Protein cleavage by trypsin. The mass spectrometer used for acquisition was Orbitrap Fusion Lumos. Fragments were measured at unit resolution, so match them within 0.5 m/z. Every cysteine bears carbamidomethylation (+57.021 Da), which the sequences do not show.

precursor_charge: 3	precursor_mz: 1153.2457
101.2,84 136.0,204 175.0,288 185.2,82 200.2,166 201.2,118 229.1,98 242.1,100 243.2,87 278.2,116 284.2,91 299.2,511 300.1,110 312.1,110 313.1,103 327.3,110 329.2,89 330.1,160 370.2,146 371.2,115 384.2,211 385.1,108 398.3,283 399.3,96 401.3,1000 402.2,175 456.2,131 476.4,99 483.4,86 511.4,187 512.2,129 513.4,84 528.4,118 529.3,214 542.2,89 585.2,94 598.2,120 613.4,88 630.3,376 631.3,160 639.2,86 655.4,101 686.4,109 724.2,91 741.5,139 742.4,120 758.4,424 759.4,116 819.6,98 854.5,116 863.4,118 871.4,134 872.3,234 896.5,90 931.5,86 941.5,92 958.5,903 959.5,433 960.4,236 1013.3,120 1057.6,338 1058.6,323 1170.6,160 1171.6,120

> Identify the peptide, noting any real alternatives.
VAQVLDDLQNSQNDLAAYNSQLVSLQTQPER
Estimated probability: 0.99

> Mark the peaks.
401.3 is y3+; 958.5 is y8+; 299.2 is b3+; 959.5 is y8+ 13C; 758.4 is y6+; 630.3 is y5+; 1057.6 is y9+; 175.0 is y1+; 398.3 is b4+; 529.3 is y4+; 384.2 is y3-NH3+; 136.0 is imm. Y; 511.4 is b5+; 402.2 is y3+ 13C; 631.3 is y5+ 13C; 1170.6 is y10+; 370.2 is a4+; 871.4 is y7+; 1171.6 is y10+ 13C; 854.5 is b8+; 759.4 is y6+ 13C; 399.3 is b4+ 13C; 941.5 is y8-NH3+; 483.4 is a5+

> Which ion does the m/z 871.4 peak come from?
m/z 871.4 = y7+; the last 7 residues (LQTQPER), charge 1+.

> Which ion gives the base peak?
What appears at m/z 401.3 is y3+, namely the last 3 residues (PER), charge 1+.